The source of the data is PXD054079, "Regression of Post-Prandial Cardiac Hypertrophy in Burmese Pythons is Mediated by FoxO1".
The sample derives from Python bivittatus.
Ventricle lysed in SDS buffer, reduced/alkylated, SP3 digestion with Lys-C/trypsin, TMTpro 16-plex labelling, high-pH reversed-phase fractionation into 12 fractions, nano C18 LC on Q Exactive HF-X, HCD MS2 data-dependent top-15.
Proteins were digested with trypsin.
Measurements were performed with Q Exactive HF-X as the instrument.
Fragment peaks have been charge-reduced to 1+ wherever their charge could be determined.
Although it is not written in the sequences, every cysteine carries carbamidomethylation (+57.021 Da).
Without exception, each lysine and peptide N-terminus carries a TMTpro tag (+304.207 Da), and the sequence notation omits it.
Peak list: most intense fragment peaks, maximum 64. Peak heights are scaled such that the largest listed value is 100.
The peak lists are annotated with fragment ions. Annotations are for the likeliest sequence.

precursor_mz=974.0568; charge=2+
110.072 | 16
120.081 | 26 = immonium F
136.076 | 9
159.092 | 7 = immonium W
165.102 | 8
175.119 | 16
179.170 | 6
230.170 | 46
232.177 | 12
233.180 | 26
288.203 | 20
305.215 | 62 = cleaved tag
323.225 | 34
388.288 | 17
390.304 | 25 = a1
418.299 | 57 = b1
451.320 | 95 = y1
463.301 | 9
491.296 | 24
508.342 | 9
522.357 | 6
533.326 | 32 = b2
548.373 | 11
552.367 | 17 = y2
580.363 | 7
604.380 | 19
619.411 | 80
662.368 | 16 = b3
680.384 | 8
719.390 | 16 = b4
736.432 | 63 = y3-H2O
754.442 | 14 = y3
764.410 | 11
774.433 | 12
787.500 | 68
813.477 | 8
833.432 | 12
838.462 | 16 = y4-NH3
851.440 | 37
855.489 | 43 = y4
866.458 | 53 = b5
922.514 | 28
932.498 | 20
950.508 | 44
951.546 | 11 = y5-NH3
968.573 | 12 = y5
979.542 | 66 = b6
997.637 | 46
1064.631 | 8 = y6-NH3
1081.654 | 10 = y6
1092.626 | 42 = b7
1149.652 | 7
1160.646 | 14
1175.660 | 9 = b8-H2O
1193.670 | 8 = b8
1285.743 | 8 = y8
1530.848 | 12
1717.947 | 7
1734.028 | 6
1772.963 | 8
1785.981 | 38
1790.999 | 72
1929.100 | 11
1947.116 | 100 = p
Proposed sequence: LDEGFLITW[Oxidation]TK
How sure: strong, 90%
Mods: oxidation on W9 | Chemical formula: C79[13C]14H145N15[15N]4O25 | Calculated mass: 1946.1010 Da | Precursor error: -1.0 ppm | Organism: Python bivittatus | Measured neutral mass: 1946.099 Da | Residues whose order the peaks leave open: none